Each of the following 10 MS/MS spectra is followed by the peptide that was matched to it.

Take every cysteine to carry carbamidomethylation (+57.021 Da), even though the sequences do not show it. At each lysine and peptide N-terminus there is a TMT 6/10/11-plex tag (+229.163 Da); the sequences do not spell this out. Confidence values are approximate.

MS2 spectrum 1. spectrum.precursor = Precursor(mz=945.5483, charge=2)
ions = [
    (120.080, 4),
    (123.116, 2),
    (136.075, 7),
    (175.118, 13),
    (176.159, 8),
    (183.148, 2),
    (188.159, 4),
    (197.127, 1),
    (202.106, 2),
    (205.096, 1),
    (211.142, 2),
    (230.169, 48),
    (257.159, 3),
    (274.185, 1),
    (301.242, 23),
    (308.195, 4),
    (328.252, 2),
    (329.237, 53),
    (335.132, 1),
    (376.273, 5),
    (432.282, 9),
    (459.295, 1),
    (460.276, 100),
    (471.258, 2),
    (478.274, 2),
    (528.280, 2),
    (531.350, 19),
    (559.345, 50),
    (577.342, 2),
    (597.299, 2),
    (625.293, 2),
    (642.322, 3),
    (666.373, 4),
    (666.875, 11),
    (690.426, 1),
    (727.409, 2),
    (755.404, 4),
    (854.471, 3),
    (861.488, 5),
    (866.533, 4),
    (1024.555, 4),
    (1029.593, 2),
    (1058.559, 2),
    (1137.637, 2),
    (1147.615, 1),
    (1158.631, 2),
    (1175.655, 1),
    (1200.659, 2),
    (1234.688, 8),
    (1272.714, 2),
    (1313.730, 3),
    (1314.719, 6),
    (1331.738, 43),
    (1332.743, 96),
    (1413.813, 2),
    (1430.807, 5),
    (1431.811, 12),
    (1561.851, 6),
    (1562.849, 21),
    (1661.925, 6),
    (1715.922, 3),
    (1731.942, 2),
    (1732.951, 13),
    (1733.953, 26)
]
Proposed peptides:
1. VMVPPLYGNIVGFVR, probability 99%
Explained intensity: 65%
Explained peaks: 120.080 (imm(F)), 136.075 (imm(Y)), 175.118 (y(1)), 183.148 (internal PL-CO), 197.127 (internal VP), 205.096 (internal GF), 211.142 (internal PL), 230.169 (tag ion), 257.159 (y(2)-NH3), 274.185 (y(2)), 301.242 (a(1)), 308.195 (internal PPL), 329.237 (b(1)), 335.132 (internal YGN), 432.282 (a(2)), 460.276 (b(2)), 471.258 (internal PPLY), 478.274 (y(4)), 528.280 (internal PPLYG), 531.350 (a(3)), 559.345 (b(3)), 577.342 (y(5)), 642.322 (internal PPLYGN), 666.373 (y(12)++), 690.426 (y(6)), 861.488 (y(8)), 866.533 (b(6)), 1024.555 (y(9)), 1029.593 (b(7)), 1137.637 (y(10)), 1200.659 (b(9)), 1234.688 (y(11)), 1313.730 (b(10)), 1314.719 (y(12)-NH3), 1331.738 (y(12)), 1430.807 (y(13)), 1561.851 (y(14))

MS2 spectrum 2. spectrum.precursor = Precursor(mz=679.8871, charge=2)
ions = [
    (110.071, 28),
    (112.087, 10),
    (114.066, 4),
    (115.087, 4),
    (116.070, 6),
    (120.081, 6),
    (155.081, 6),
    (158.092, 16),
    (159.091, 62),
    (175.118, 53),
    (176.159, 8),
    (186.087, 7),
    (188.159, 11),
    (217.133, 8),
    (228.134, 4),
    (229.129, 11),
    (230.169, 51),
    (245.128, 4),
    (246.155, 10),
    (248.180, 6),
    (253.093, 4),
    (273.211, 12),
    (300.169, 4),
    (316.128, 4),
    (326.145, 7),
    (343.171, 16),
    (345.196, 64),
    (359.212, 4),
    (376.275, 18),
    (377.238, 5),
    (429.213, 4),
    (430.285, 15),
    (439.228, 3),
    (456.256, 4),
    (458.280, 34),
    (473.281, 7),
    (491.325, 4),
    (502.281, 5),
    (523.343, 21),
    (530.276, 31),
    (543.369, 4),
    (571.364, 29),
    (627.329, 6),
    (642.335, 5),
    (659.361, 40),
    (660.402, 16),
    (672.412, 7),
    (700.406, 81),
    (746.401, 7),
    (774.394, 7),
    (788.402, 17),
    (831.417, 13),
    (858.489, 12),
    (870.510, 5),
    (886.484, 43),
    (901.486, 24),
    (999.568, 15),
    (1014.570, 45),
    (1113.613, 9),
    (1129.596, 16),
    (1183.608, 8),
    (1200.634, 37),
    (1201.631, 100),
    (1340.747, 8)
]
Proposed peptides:
1. DIIEWLNAR, probability 99%
Explained intensity: 62%
Explained peaks: 112.087 (imm(R-NH3)), 158.092 (y(1)-NH3), 159.091 (imm(W)), 175.118 (y(1)), 186.087 (internal NA), 228.134 (internal LN), 229.129 (y(2)-NH3), 230.169 (tag ion), 246.155 (y(2)), 300.169 (internal WL), 316.128 (internal EW), 343.171 (y(3)-NH3), 345.196 (b(1)), 429.213 (internal IEW), 430.285 (a(2)), 456.256 (y(4)-NH3), 458.280 (b(2)), 473.281 (y(4)), 543.369 (a(3)), 571.364 (b(3)), 642.335 (y(5)-NH3), 659.361 (y(5)), 672.412 (a(4)), 700.406 (b(4)), 788.402 (y(6)), 858.489 (a(5)), 886.484 (b(5)), 901.486 (y(7)), 999.568 (b(6)), 1014.570 (y(8)), 1113.613 (b(7))

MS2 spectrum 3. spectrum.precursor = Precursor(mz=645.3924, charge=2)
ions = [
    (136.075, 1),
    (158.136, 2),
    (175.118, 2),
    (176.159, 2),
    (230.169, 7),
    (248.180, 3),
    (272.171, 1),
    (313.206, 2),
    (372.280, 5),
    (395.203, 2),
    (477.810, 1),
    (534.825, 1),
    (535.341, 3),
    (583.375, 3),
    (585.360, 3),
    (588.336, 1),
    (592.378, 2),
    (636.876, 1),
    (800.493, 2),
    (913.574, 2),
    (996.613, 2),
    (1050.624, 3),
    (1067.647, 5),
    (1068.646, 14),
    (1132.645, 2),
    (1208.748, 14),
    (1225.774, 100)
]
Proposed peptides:
1. M[Oxidation]IGNKPR, probability 90%
Explained intensity: 8%
Explained peaks: 175.118 (y(1)), 230.169 (tag ion), 272.171 (y(2)), 636.876 (precursor-NH3++), 800.493 (y(5)), 913.574 (y(6))

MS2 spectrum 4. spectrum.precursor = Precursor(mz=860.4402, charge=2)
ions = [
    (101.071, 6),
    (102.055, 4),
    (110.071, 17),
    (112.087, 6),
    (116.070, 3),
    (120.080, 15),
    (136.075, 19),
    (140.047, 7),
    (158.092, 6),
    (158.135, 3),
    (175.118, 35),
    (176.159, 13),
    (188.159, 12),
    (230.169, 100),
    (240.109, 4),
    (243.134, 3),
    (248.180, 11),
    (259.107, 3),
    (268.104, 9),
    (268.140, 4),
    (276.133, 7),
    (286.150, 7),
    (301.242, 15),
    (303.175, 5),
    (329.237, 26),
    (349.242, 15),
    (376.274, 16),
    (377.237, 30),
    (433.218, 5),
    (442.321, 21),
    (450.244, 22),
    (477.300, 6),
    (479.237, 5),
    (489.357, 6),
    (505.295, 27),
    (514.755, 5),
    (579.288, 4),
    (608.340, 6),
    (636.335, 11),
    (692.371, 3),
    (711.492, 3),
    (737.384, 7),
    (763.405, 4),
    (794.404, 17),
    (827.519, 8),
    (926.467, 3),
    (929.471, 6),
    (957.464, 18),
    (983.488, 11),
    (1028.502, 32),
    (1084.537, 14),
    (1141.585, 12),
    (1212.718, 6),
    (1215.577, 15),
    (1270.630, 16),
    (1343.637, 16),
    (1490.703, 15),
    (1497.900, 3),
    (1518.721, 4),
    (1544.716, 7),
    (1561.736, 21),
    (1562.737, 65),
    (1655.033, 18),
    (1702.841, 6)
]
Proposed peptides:
1. FQMTGYALEFQR, probability 99%
Explained intensity: 60%
Explained peaks: 101.071 (imm(Q)), 102.055 (imm(E)), 112.087 (imm(R-NH3)), 120.080 (imm(F)), 136.075 (imm(Y)), 158.092 (y(1)-NH3), 175.118 (y(1)), 230.169 (tag ion), 243.134 (internal LE), 276.133 (internal FQ), 286.150 (y(2)-NH3), 303.175 (y(2)), 349.242 (a(1)), 377.237 (b(1)), 433.218 (y(3)-NH3), 450.244 (y(3)), 477.300 (a(2)), 505.295 (b(2)), 579.288 (y(4)), 608.340 (a(3)), 636.335 (b(3)), 692.371 (y(5)), 737.384 (b(4)), 763.405 (y(6)), 794.404 (b(5)), 926.467 (y(7)), 929.471 (a(6)), 957.464 (b(6)), 983.488 (y(8)), 1028.502 (b(7)), 1084.537 (y(9)), 1141.585 (b(8)), 1215.577 (y(10)), 1270.630 (b(9)), 1343.637 (y(11))

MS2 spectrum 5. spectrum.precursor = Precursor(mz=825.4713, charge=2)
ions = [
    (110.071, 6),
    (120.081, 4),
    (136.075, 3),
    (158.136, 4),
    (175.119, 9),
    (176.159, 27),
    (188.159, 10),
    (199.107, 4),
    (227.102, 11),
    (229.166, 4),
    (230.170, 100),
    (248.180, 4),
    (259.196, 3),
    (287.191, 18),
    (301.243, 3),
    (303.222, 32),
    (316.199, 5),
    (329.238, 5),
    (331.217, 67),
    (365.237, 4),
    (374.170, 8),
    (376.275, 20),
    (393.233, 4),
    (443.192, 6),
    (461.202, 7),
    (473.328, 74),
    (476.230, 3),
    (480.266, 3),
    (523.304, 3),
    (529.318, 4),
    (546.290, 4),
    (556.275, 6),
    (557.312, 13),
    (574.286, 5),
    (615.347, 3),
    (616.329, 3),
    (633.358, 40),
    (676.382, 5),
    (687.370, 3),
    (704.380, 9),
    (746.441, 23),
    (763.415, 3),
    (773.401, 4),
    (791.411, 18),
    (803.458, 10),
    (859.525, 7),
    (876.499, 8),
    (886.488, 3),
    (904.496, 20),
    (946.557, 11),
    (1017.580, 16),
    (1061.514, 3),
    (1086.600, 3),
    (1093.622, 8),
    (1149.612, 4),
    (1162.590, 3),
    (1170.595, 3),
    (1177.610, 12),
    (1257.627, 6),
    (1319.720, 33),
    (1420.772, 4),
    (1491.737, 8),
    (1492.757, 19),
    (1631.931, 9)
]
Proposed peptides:
1. TPEFSIICPK, probability 99%
Explained intensity: 75%
Explained peaks: 120.081 (imm(F)), 199.107 (internal PE-CO), 227.102 (internal PE), 230.170 (tag ion), 303.222 (a(1)), 331.217 (b(1)), 374.170 (internal PEF), 376.275 (y(1)), 461.202 (internal PEFS), 473.328 (y(2)), 529.318 (a(3)), 557.312 (b(3)), 574.286 (internal PEFSI), 615.347 (y(3)-H2O), 616.329 (y(3)-NH3), 633.358 (y(3)), 676.382 (a(4)), 687.370 (internal PEFSII), 704.380 (b(4)), 746.441 (y(4)), 763.415 (a(5)), 773.401 (b(5)-H2O), 791.411 (b(5)), 859.525 (y(5)), 876.499 (a(6)), 886.488 (b(6)-H2O), 904.496 (b(6)), 946.557 (y(6)), 1017.580 (b(7)), 1093.622 (y(7)), 1149.612 (a(8)), 1177.610 (b(8)), 1319.720 (y(9))

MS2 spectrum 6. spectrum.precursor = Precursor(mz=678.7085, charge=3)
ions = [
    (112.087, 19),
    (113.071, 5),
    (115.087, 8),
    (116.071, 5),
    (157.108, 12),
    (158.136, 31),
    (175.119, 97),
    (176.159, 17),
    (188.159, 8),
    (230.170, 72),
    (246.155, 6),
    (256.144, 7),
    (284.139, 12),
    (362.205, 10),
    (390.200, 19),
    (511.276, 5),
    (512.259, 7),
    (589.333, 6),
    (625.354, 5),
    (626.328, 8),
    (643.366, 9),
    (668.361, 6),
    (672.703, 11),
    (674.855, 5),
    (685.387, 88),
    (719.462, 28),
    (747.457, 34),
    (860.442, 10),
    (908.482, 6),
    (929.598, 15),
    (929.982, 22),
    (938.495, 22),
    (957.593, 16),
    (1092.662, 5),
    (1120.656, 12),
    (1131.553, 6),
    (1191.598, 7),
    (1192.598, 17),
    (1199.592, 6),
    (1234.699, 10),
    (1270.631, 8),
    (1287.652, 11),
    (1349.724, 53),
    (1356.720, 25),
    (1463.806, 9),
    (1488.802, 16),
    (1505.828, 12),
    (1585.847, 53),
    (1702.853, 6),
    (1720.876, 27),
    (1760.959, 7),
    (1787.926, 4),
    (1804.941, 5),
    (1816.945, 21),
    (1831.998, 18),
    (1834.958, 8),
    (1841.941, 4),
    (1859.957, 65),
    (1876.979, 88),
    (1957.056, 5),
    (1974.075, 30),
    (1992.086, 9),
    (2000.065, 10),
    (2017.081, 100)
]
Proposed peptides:
1. CKPLYNDRPWAR, probability 99%
Explained intensity: 48%
Explained peaks: 112.087 (imm(R-NH3)), 157.108 (y(1)-H2O), 175.119 (y(1)), 230.170 (tag ion), 246.155 (y(2)), 362.205 (a(1)), 390.200 (b(1)), 511.276 (y(4)-H2O), 512.259 (y(4)-NH3), 668.361 (y(5)-NH3), 672.703 (precursor-H2O+++), 685.387 (y(5)), 719.462 (a(2)), 747.457 (b(2)), 929.598 (a(4)), 957.593 (b(4)), 1092.662 (a(5)), 1120.656 (b(5)), 1234.699 (b(6)), 1270.631 (y(10)-NH3), 1287.652 (y(10)), 1349.724 (b(7)), 1488.802 (b(8)-NH3), 1505.828 (b(8)), 1585.847 (b(9)-NH3)

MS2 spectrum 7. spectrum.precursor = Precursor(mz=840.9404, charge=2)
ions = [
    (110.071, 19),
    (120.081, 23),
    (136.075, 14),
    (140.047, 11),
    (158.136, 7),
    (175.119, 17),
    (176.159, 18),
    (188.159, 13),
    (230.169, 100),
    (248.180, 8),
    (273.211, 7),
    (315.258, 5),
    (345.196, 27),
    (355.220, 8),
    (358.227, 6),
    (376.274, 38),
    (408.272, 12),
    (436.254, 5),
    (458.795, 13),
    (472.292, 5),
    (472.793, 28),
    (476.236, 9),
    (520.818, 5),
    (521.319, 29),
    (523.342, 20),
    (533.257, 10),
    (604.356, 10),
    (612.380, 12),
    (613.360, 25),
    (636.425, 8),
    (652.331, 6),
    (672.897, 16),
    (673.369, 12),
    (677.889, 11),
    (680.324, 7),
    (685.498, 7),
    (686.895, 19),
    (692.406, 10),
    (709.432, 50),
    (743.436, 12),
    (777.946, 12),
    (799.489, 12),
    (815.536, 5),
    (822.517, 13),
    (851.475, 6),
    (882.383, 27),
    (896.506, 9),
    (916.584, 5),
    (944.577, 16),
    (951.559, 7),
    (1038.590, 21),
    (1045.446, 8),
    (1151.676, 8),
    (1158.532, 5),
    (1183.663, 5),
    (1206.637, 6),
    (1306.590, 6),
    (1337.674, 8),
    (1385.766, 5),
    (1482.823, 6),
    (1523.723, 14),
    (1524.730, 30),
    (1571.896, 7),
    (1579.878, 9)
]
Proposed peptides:
1. DMGFSDYLFK, probability 99%
Explained intensity: 35%
Explained peaks: 120.081 (imm(F)), 136.075 (imm(Y)), 230.169 (tag ion), 345.196 (b(1)), 376.274 (y(1)), 476.236 (b(2)), 523.342 (y(2)), 533.257 (b(3)), 636.425 (y(3)), 652.331 (a(4)), 680.324 (b(4)), 799.489 (y(4)), 882.383 (b(6)), 896.506 (y(5)-H2O), 1045.446 (b(7)), 1158.532 (b(8))

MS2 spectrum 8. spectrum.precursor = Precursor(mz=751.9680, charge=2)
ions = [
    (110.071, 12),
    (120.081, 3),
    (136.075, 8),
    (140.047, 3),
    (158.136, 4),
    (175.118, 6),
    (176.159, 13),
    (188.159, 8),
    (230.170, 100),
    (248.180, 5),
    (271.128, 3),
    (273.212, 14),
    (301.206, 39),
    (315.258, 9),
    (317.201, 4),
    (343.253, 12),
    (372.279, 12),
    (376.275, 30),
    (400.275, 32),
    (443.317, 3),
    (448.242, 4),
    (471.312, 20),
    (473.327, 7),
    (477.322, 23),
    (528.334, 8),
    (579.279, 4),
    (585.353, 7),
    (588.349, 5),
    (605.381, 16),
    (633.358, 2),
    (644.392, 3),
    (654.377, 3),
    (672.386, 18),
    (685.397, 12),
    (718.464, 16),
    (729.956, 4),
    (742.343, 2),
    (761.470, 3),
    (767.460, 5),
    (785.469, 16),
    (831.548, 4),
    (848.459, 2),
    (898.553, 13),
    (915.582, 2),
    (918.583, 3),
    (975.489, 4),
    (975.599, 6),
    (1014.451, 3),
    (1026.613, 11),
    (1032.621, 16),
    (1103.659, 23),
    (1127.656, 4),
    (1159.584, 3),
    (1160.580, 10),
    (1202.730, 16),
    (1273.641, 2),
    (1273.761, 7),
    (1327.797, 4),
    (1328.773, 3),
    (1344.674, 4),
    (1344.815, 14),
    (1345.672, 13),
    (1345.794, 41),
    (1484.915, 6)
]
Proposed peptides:
1. AVAGGSILQTK, probability 99%
Explained intensity: 65%
Explained peaks: 230.170 (tag ion), 273.212 (a(1)), 301.206 (b(1)), 372.279 (a(2)), 376.275 (y(1)), 400.275 (b(2)), 443.317 (a(3)), 471.312 (b(3)), 477.322 (y(2)), 528.334 (b(4)), 585.353 (b(5)), 588.349 (y(3)-NH3), 605.381 (y(3)), 644.392 (a(6)), 654.377 (b(6)-H2O), 672.386 (b(6)), 718.464 (y(4)), 767.460 (b(7)-H2O), 785.469 (b(7)), 831.548 (y(5)), 898.553 (b(8)), 918.583 (y(6)), 975.599 (y(7)), 1026.613 (b(9)), 1032.621 (y(8)), 1103.659 (y(9)), 1127.656 (b(10)), 1202.730 (y(10))

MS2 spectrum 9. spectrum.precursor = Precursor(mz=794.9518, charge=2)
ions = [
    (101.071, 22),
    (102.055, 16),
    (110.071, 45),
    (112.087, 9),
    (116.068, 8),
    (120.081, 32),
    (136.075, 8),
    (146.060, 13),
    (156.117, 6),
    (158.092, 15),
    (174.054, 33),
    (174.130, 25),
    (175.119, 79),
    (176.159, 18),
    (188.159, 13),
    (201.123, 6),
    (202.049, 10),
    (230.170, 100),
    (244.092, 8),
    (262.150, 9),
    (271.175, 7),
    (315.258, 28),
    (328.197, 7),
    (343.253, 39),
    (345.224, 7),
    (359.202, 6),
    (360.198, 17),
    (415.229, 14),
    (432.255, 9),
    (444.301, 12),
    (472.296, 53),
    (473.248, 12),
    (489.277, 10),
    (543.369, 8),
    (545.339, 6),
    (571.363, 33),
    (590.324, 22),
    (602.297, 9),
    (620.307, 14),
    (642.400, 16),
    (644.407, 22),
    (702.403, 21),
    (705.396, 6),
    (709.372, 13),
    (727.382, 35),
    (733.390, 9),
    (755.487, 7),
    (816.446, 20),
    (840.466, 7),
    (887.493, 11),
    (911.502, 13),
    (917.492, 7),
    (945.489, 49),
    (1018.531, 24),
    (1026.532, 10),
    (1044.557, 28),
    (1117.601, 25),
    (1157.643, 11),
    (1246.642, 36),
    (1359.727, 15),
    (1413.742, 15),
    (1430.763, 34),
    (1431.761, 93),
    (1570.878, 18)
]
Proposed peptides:
1. LEVMNEVISGIR, probability 99%
Explained intensity: 53%
Explained peaks: 102.055 (imm(E)), 112.087 (imm(R-NH3)), 158.092 (y(1)-NH3), 175.119 (y(1)), 201.123 (internal IS), 230.170 (tag ion), 244.092 (internal NE), 271.175 (y(2)-NH3), 315.258 (a(1)), 328.197 (y(3)-NH3), 343.253 (b(1)), 345.224 (y(3)), 415.229 (y(4)-NH3), 432.255 (y(4)), 444.301 (a(2)), 472.296 (b(2)), 543.369 (a(3)), 545.339 (y(5)), 571.363 (b(3)), 644.407 (y(6)), 702.403 (b(4)), 816.446 (b(5)), 887.493 (y(8)), 917.492 (a(6)), 945.489 (b(6)), 1018.531 (y(9)), 1044.557 (b(7)), 1117.601 (y(10)), 1157.643 (b(8)), 1246.642 (y(11))

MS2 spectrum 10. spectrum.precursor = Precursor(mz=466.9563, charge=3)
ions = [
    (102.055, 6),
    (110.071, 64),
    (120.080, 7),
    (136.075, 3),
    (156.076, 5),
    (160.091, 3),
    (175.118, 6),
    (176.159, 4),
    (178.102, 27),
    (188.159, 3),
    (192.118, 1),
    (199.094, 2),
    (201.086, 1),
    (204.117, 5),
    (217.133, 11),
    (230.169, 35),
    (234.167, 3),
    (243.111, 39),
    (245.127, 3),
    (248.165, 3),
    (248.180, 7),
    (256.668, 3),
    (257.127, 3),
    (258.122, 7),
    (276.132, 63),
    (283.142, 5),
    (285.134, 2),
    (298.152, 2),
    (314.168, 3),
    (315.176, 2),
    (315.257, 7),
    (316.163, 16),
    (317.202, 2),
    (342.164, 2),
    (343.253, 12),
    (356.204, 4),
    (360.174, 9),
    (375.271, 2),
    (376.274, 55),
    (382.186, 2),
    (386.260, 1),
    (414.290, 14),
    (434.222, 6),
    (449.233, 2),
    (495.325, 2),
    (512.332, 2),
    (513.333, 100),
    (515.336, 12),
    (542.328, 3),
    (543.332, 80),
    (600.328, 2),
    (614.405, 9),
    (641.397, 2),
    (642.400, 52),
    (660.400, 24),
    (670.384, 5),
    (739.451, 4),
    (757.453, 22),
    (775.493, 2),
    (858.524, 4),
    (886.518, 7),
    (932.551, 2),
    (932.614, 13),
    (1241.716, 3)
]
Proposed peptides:
1. IAEVPFHK, probability 99%
Explained intensity: 66%
Explained peaks: 102.055 (imm(E)), 110.071 (imm(H)), 120.080 (imm(F)), 201.086 (internal AE), 217.133 (internal PF-CO), 230.169 (tag ion), 245.127 (internal PF), 285.134 (internal FH), 315.257 (a(1)), 343.253 (b(1)), 376.274 (y(1)), 382.186 (internal PFH), 414.290 (b(2)), 495.325 (y(2)-H2O), 513.333 (y(2)), 515.336 (a(3)), 543.332 (b(3)), 614.405 (a(4)), 642.400 (b(4)), 660.400 (y(3)), 739.451 (b(5)), 757.453 (y(4)), 858.524 (a(6)), 886.518 (b(6))

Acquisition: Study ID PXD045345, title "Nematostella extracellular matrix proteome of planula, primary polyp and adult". This one is from Nematostella vectensis. Peptides were produced with trypsin as the protease. Recorded on Q Exactive.